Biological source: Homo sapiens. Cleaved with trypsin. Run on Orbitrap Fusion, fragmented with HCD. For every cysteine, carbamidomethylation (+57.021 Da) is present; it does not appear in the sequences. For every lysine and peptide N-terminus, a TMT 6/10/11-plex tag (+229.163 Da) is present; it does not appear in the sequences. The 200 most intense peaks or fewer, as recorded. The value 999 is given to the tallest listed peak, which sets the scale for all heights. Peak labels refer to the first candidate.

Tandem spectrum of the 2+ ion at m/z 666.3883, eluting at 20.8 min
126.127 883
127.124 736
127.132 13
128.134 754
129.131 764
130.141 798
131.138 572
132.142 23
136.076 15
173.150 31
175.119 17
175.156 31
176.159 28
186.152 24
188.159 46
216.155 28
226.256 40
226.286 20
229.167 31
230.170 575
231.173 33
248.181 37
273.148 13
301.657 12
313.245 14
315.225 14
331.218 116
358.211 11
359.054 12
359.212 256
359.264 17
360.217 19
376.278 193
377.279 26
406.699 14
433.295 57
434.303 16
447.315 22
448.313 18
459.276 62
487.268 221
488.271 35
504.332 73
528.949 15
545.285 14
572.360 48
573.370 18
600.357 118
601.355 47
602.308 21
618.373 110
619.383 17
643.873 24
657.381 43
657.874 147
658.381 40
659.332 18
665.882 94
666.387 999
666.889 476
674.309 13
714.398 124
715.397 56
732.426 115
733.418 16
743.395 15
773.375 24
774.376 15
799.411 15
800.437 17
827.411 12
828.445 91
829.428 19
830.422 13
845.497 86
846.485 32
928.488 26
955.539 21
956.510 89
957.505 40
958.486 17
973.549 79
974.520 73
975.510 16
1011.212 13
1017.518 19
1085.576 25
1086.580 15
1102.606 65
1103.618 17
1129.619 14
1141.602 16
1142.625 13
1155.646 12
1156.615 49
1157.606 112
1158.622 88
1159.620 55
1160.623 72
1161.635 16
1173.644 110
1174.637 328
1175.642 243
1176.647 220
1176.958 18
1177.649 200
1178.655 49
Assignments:
- 376.278: y1 +K
- 504.332: y2 +Q
- 618.373: y3 +N
- 732.426: y4 +N
- 845.497: y5 +L
- 973.549: y6 +Q
- 359.212: b1 +E
- 487.268: b2 +Q
- 600.357: b3 +L
- 714.398: b4 +N
- 828.445: b5 +N
- 956.510: b6 +Q
- 331.218: a1
- 459.276: a2
- 572.360: a3
- 657.381: precursor-H2O 2+
- 657.874: precursor-NH3 2+
- 666.387: precursor 2+
- 230.170: cleaved tag
- 126.127: reporter
- 127.124: reporter
- 127.132: reporter
- 128.134: reporter
- 129.131: reporter
- 130.141: reporter
- 131.138: reporter
- 132.142: reporter M+1
- 231.173: cleaved tag M+1
- 360.217: b1 M+1
- 377.279: y1 M+1
- 488.271: b2 M+1
- 601.355: b3 M+1
- 658.381: precursor-NH3 2+ M+1
- 666.889: precursor 2+ M+1
- 715.397: b4 M+1
Proposed peptide: EQLNNQK
Confidence: 99%
Alternative assignments: n/a
Mods: only the fixed ones
Calculated monoisotopic mass: 1330.7611 Da
Precursor error: +0.7 ppm
Share of listed intensity explained: 75%
Cleavages seen: 6 of 6
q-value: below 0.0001
Organism: Homo sapiens
Measured neutral mass: 1330.762 Da
Residues the ladder does not order: none